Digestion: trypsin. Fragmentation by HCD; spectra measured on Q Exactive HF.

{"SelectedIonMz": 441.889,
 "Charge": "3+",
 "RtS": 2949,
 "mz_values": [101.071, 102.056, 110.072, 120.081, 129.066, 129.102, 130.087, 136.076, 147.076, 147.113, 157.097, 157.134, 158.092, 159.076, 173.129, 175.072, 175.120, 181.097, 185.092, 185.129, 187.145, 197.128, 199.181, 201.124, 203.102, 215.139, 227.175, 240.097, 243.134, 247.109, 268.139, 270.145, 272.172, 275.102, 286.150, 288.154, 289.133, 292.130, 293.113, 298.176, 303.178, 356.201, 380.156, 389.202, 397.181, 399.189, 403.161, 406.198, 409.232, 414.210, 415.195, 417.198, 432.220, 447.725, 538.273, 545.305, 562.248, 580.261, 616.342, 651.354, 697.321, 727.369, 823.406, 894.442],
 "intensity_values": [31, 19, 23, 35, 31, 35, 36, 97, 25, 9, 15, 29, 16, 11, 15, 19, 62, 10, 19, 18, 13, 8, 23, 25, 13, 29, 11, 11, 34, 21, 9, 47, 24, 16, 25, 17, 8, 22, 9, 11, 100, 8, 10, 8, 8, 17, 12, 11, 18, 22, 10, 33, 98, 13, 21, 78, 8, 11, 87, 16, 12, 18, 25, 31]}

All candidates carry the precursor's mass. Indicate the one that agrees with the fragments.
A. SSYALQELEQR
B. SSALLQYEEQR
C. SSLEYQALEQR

Option: C; peptide: SSLEYQALEQR. Tally of matched b and y ions: 5 for A, 4 for B and 9 for C.

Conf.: almost certain
Assignments:
101.07,Imm-Q
102.06,Imm-E
136.08,Imm-Y
147.08,a2
157.13,AL-CO internal
158.09,y1-NH3
173.13,SL-CO internal
175.07,b2
175.12,y1
185.13,AL internal
201.12,SL internal
215.14,LE-CO internal
243.13,LE internal
270.15,b3-H2O
275.10,EY-H2O internal
286.15,y2-NH3
288.15,b3
292.13,YQ internal
293.11,EY internal
303.18,y2
389.20,a4
399.19,b4-H2O
406.20,LEY internal
414.21,y3-H2O
415.20,y3-NH3
417.20,b4
432.22,y3
545.31,y4
562.25,b5-H2O
580.26,b5
616.34,y5
727.37,y6-NH3